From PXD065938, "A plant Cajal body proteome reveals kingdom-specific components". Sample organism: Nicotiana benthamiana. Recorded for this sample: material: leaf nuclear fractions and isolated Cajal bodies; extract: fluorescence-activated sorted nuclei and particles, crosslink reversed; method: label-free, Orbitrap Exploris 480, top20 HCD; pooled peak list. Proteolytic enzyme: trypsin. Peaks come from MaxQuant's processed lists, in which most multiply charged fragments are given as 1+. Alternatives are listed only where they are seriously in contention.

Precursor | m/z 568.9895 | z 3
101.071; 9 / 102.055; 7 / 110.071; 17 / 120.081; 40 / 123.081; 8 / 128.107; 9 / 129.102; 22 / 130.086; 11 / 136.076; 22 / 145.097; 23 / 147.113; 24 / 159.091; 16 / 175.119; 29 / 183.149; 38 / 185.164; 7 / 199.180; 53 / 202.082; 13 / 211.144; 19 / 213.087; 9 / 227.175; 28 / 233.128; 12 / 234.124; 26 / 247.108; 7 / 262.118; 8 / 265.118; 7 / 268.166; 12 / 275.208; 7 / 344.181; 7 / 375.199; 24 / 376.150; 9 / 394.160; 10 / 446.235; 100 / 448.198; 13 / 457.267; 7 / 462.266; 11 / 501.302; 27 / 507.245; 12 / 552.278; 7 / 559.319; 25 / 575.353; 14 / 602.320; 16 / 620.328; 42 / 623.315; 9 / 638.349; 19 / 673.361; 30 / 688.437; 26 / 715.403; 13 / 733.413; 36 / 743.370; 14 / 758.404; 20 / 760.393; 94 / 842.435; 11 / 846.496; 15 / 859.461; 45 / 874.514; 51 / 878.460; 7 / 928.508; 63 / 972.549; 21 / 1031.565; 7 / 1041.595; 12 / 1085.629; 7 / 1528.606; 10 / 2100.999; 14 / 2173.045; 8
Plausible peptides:
- IIYTEILVSNIAAER	0.99
Modifications: none; Mass error: +0.5 ppm; Bonds covered: 10 of 14; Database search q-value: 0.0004; Precursor neutral mass: 1703.947 Da; Order not shown by the fragments: Y3-E5, A13-E14
Fragment ions: {"y(4)": 446.235, "y(7)": 760.393, "a(2)": 199.180, "y(8)": 859.461, "b(5)": 620.328, "b(6)": 733.413, "y(6)": 673.361, "y(1)": 175.119, "b(2)": 227.175, "y(5)": 559.319, "y(3)": 375.199, "Y immonium": 136.076, "y(9)": 972.549, "b(5)-H2O": 602.320, "b(7)": 846.496, "y(7)-NH3": 743.370, "int(SN)": 202.082, "b(6)-H2O": 715.403, "int(IYTE)": 507.245, "y(8)-NH3": 842.435, "int(YTE)": 394.160, "int(YTE-H2O)": 376.150, "y(10)": 1085.629, "E immonium": 102.055, "int(TEI)": 344.181, "int(YT-H2O)": 247.108, "int(YT)": 265.118, "int(TEIL)": 457.267}